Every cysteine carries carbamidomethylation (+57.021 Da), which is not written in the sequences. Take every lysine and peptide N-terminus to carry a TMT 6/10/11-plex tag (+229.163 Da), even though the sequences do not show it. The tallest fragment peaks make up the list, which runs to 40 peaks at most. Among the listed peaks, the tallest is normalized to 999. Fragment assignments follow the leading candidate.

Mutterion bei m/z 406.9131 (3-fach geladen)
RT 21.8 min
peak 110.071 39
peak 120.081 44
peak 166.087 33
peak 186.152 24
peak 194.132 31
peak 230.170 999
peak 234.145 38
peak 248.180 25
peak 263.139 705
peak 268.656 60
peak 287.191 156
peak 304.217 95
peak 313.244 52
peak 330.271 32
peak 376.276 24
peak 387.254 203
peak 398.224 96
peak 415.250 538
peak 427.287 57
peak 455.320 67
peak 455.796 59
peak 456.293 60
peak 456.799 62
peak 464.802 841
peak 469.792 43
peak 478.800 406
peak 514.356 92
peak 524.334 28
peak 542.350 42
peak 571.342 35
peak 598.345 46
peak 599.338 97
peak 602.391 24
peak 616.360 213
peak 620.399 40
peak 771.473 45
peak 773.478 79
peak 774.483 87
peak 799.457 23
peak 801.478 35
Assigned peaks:
* 166.087 = y1
* 263.139 = y2
* 620.399 = y3
* 287.191 = b1
* 415.250 = b2
* 599.338 = b4
* 478.800 = b5^2
* 398.224 = b2-NH3
* 469.792 = b5-H2O^2
* 387.254 = a2
* 571.342 = a4
* 455.320 = int. KP
* 542.350 = int. PSK
* 120.081 = Imm-F
* 230.170 = tag ion
Leading candidate: GQPSKPF 98%
Chemical formula: C51[13C]8H93N11[15N]2O14
Matched intensity: 62%
Backbone bonds with an ion: 5 of 6
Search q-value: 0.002
Source protein: Maltose/maltodextrin-binding periplasmic protein (malE, P0AEX9)
Residues: 278-284
Observed mass: 1217.717 Da
Residues the ladder does not order: P3-S4

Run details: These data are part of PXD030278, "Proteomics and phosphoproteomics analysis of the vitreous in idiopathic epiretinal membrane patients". Sample source (organism): Homo sapiens. The study characterizes the vitreous proteome and phosphoproteome of patients with idiopathic epiretinal membrane, compared with patients with idiopathic macular hole as controls, to find fibrosis-related biomarkers and therapeutic targets. Samples were TMT-labelled and pooled, with parallel reaction monitoring used for verification. Sample conditions: material: vitreous humor. For digestion, trypsin was used. Spectra from Orbitrap Exploris 480, fragmentation method HCD.